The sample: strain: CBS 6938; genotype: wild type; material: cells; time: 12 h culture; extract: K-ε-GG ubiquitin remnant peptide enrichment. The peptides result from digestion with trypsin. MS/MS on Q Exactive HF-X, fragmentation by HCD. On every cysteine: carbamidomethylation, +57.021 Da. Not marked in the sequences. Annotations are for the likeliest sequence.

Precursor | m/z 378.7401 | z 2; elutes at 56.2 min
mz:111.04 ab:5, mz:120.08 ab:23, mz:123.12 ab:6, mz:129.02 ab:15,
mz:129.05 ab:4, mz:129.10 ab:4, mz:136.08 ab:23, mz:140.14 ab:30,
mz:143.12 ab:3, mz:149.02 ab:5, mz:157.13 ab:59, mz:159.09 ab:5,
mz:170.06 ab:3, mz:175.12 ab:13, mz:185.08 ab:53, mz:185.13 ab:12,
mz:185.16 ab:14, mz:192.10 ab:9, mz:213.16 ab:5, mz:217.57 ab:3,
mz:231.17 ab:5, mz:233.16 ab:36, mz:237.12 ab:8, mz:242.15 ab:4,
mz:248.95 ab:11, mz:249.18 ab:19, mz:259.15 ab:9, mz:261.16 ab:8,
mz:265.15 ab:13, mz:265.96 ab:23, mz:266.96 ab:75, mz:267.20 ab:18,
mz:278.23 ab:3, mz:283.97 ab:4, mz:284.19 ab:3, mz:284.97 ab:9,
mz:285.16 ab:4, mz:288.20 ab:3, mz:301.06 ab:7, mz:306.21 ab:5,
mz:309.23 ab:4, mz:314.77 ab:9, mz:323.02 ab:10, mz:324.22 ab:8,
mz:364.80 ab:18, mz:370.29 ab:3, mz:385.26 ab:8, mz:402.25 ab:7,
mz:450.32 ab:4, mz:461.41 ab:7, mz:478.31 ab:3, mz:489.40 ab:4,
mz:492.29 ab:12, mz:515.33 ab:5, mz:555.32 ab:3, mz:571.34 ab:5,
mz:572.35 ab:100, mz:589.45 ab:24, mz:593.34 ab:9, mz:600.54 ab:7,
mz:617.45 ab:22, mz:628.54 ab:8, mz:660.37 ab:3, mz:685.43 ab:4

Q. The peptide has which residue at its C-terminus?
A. Arginine, R.

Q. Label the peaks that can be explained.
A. 175.12 is y1 +R; 288.20 is y2 +L; 402.25 is y3 +N; 515.33 is y4 +L; 572.35 is y5 +G; 685.43 is y6 +L; 185.13 is b2 +AL; 242.15 is b3 +G; 555.32 is y5-NH3; 157.13 is a2; 285.16 is internal GLN

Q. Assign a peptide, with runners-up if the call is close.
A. ALGLNLR
Estimated confidence: confident, 99%
Lower-ranked matches: none